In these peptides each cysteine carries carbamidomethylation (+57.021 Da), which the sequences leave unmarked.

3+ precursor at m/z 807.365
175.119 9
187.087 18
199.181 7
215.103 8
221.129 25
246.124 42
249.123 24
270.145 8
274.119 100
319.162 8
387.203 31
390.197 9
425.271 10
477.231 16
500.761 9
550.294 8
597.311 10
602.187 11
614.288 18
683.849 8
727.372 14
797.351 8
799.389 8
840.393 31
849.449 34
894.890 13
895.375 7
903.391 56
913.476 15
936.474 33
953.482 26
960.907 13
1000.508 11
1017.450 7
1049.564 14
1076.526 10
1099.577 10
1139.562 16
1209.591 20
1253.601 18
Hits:
#1 SWLLDPDCNDQYSVIHSAGDK | 99%
Modified residues: only the fixed ones | Calculated mass: 2419.0750 Da | Explained intensity: 52% | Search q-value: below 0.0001 | Source protein: RRM domain-containing protein (NEMVEDRAFT_v1g113484, A7SCN6) | Protein positions: 129-149 | Species: Nematostella vectensis | Neutral mass: 2419.073 Da | Residues the ladder does not order: S1-W2, P6-D7, C8-Q11, S13-V14, G19-K21
Interpreted peaks:
b2 274.119
y16++ 903.391
a2 246.124
b3 387.203
y6 614.288
y4-NH3++ 187.087
y5 477.231
y9 913.476
y7 727.372
y17++ 960.907
internal PDCND 602.187
b5-H2O 597.311
y10 1076.526
y4 390.197
y14++ 797.351
y3 319.162
y18++ 1017.450
Looks chimeric with: VDATKPYPQVICLSPTYELAR, 3+, precursor 807.75. Ions: y1 175.119, b2 215.103, y7 849.449, y8 936.474, b9 1000.508, y9 1049.564, b10 1099.577, y10 1209.591

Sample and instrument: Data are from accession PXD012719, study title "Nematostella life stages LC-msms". The sample material stems from Nematostella vectensis. Digestion enzyme: trypsin. How were the spectra acquired? On Q Exactive, using HCD.